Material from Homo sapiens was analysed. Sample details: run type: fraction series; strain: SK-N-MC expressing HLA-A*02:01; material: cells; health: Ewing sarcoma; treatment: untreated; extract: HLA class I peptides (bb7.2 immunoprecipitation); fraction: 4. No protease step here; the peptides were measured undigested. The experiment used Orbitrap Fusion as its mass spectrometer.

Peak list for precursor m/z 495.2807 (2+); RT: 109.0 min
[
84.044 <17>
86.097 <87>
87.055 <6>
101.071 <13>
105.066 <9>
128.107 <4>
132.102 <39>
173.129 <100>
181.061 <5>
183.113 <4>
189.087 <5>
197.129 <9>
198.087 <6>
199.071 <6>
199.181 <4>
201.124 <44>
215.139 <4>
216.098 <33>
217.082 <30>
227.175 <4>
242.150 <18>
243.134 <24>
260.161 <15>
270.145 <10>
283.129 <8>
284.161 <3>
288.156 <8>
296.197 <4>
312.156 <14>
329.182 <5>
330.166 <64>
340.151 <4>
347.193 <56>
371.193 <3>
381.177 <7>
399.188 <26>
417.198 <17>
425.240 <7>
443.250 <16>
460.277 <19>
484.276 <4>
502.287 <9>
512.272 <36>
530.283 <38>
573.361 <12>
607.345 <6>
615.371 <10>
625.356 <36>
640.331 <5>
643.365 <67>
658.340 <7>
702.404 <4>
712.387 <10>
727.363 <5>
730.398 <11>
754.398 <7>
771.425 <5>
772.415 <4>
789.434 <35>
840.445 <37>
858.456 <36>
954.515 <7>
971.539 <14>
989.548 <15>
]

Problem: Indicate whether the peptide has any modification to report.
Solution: None.

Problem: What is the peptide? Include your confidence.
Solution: SLSELLSQL
Reliability: 99%

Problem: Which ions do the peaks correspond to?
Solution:
- a2, 173.129
- imm L/I, 86.097
- b6, 643.365
- y3-NH3, 330.166
- y3, 347.193
- b2, 201.124
- y1, 132.102
- b5, 530.283
- b8-H2O, 840.445
- b8, 858.456
- b6-H2O, 625.356
- b5-H2O, 512.272
- y7, 789.434
- internal SQ, 216.098
- internal SE, 217.082
- b4-H2O, 399.188
- y2-NH3, 243.134
- y4, 460.277
- y2-H2O, 242.150
- imm E-H2O, 84.044
- b4, 417.198
- y4-NH3, 443.250
- y2, 260.161
- parent, 989.548
- imm Q, 101.071
- y5, 573.361
- b7, 730.398
- b7-H2O, 712.387
- b3-H2O, 270.145
- a6, 615.371
- a5, 502.287
- b3, 288.156
- internal SE-H2O, 199.071
- internal SQ-H2O, 198.087
- internal SE-CO, 189.087
- y3-H2O, 329.182
- y7-H2O, 771.425
- internal LL, 227.175
- y6, 702.404
- b2-H2O, 183.113
- internal LL-CO, 199.181
- y7-NH3, 772.415